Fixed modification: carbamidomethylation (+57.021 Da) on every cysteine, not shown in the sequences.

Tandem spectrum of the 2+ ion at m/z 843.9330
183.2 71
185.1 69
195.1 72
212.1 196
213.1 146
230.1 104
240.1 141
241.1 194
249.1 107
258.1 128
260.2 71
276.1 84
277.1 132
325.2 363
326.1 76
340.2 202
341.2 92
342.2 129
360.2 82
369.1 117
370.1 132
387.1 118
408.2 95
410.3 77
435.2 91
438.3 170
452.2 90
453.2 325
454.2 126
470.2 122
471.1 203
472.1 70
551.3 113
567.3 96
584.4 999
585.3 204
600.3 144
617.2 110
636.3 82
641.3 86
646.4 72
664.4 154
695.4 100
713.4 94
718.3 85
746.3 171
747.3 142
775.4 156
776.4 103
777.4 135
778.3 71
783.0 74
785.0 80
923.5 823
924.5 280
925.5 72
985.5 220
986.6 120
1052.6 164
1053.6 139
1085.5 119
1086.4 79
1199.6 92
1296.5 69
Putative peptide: QEETFEPLEPNIIK
Confidence in the match: high, 99%
Formula: C76H119N17O26
Calculated mass: 1685.8512 Da
Share of listed intensity explained: 55%
Bond coverage: 8 of 13
Species: Trichodesmium erythraeum
Observed mass: 1685.851 Da
Identified fragments: 230.1 is a2; 240.1 is b2-H2O; 241.1 is b2-NH3; 258.1 is b2; 260.2 is y2; 369.1 is b3-H2O; 370.1 is b3-NH3; 387.1 is b3; 453.2 is y8-H2O(2+); 470.2 is b4-H2O or y4-NH3; 471.1 is b4-NH3; 472.1 is b4-NH3+i; 567.3 is y5-NH3; 584.4 is y5; 585.3 is y5+i; 600.3 is y10(2+); 617.2 is b5-H2O; 695.4 is y6-H2O; 713.4 is y6; 746.3 is b6-H2O; 923.5 is y8; 924.5 is y8+i; 1052.6 is y9; 1053.6 is y9+i; 1085.5 is b9-H2O; 1199.6 is y10; 1296.5 is b11-H2O

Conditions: Biological source: Trichodesmium erythraeum IMS101. Sample details: strain: IMS101. The protease here was trypsin. Instrument used: Orbitrap Fusion. Expect fragment mass errors of up to 0.5 m/z.